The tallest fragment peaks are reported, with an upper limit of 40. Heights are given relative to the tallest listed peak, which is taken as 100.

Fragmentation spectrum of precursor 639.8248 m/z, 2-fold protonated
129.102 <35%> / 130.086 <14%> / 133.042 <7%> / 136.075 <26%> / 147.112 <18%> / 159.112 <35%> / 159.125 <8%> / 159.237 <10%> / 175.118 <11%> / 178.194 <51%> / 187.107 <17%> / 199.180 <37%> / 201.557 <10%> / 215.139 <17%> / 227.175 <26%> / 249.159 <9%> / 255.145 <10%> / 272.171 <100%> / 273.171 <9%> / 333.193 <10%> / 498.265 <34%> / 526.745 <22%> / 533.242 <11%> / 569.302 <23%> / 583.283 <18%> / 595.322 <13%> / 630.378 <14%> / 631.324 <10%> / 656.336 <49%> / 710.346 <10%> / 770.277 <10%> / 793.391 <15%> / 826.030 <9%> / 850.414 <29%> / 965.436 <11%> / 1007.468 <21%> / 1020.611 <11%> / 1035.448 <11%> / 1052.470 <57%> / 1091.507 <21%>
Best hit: LLSN[Deamidated]GHSAPEPR [0.99]
Calculated monoisotopic mass: 1277.6364 Da
Mass error: -1.1 ppm
Source protein: Taperin (TPRN, Q4KMQ1)
Precursor neutral mass: 1277.635 Da
Annotated peaks:
ion	m/z
y(1)	175.118
a(2)	199.180
b(2)	227.175
y(2)-NH3	255.145
y(2)	272.171
y(4)	498.265
y(10)(2+)	526.745
y(5)	569.302
y(11)(2+)	583.283
y(6)	656.336
b(7)	710.346
y(7)	793.391
y(8)	850.414
y(9)	965.436
b(10)	1007.468
y(10)-NH3	1035.448
y(10)	1052.470

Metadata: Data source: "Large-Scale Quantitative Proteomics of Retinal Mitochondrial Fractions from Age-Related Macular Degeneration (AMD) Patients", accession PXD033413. Sample from Homo sapiens. Experimental condition: material: retinal pigment epithelium, organelle-enriched fraction; clinical group: early AMD (Minnesota Grading System stage 2). Proteolytic enzyme: trypsin. Acquired on Orbitrap Fusion Lumos.